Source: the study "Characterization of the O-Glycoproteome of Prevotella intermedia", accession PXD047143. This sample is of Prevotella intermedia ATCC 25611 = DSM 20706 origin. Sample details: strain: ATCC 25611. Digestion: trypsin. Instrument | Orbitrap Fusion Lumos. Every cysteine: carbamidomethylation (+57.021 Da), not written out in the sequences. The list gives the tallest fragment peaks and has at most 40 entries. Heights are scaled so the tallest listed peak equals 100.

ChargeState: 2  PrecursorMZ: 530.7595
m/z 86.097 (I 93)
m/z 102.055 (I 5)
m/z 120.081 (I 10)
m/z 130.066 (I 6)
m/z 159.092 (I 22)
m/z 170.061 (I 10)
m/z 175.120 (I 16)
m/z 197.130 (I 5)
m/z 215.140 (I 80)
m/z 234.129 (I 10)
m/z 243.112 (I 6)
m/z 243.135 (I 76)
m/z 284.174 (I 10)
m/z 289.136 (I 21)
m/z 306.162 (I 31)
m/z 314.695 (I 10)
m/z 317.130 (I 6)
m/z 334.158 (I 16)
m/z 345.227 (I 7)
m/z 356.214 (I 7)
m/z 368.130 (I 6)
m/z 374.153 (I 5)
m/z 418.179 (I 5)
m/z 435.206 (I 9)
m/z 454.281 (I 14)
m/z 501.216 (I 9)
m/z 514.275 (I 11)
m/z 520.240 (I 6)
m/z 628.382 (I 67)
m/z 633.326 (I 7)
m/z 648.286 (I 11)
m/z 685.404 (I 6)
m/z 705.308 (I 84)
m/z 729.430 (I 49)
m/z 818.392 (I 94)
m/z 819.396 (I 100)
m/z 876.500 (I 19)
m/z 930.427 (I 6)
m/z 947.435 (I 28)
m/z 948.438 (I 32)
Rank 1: IEIGFM(diox)YR
ID confidence: 90%
Modifications: dioxidation on M6
Intensity explained: 54%
Precursor neutral mass: 1059.504 Da
Order not fixed by the main ion series: M6-Y7
Fragment annotation:
Imm-L/I: 86.097
Imm-E: 102.055
Imm-F: 120.081
y1: 175.120
a2: 215.140
b2: 243.135
internal GFM(diox): 368.130
y3: 501.216
y4: 648.286
y5: 705.308
y6: 818.392
y7: 947.435
y7 13C: 948.438